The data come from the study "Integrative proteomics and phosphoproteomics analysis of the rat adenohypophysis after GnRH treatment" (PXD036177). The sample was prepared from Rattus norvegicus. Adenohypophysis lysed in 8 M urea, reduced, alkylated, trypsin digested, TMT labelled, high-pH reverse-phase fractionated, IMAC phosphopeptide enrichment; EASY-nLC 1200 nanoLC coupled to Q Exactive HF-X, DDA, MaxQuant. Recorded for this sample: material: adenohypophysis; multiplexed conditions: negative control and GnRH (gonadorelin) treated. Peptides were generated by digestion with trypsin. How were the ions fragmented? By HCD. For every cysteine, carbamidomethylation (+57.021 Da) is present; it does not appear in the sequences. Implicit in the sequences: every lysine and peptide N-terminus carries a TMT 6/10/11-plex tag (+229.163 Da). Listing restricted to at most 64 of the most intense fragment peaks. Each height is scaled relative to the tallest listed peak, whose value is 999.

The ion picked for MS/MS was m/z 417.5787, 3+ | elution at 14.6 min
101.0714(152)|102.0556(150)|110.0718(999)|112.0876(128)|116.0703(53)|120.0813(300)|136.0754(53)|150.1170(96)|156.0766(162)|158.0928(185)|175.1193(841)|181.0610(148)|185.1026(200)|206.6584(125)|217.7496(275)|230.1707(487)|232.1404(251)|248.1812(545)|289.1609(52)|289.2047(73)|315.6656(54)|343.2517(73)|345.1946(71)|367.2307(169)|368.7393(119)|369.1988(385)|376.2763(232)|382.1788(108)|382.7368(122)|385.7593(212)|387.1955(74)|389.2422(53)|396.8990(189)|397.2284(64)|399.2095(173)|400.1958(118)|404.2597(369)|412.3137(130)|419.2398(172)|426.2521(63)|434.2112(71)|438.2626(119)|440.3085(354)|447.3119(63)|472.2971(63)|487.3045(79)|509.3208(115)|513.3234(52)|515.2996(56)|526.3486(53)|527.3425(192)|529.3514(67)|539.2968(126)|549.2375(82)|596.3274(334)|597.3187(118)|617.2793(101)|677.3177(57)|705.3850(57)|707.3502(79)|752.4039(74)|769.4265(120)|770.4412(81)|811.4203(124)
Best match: PISQGGIHGR (99%)
Theoretical neutral mass: 1249.7094 Da; Error: +3.9 ppm; Explained intensity: 47%; Cleavages seen: 7 of 9; Protein match: Glutamate dehydrogenase 1, mitochondrial (Glud1, P10860); Residues: 259-268; Taxon: Rattus norvegicus; Observed mass: 1249.714 Da
Peak labels:
101.0714(152) "immonium Q"|102.0556(150) "?"|110.0718(999) "immonium H"|112.0876(128) "immonium R-NH3"|116.0703(53) "?"|120.0813(300) "?"|136.0754(53) "?"|150.1170(96) "?"|156.0766(162) "?"|158.0928(185) "y1-NH3"|175.1193(841) "y1"|181.0610(148) "?"|185.1026(200) "y3 2+"|206.6584(125) "?"|217.7496(275) "?"|230.1707(487) "tag ion"|232.1404(251) "y2"|248.1812(545) "?"|289.1609(52) "?"|289.2047(73) "?"|315.6656(54) "?"|343.2517(73) "?"|345.1946(71) "?"|367.2307(169) "?"|368.7393(119) "?"|369.1988(385) "y3"|376.2763(232) "?"|382.1788(108) "?"|382.7368(122) "?"|385.7593(212) "?"|387.1955(74) "?"|389.2422(53) "?"|396.8990(189) "?"|397.2284(64) "?"|399.2095(173) "?"|400.1958(118) "?"|404.2597(369) "?"|412.3137(130) "a2"|419.2398(172) "?"|426.2521(63) "?"|434.2112(71) "?"|438.2626(119) "?"|440.3085(354) "b2"|447.3119(63) "?"|472.2971(63) "?"|487.3045(79) "?"|509.3208(115) "b3-H2O"|513.3234(52) "?"|515.2996(56) "?"|526.3486(53) "?"|527.3425(192) "b3"|529.3514(67) "?"|539.2968(126) "y5"|549.2375(82) "?"|596.3274(334) "y6"|597.3187(118) "?"|617.2793(101) "?"|677.3177(57) "?"|705.3850(57) "?"|707.3502(79) "y7-NH3"|752.4039(74) "b6-NH3"|769.4265(120) "?"|770.4412(81) "?"|811.4203(124) "y8"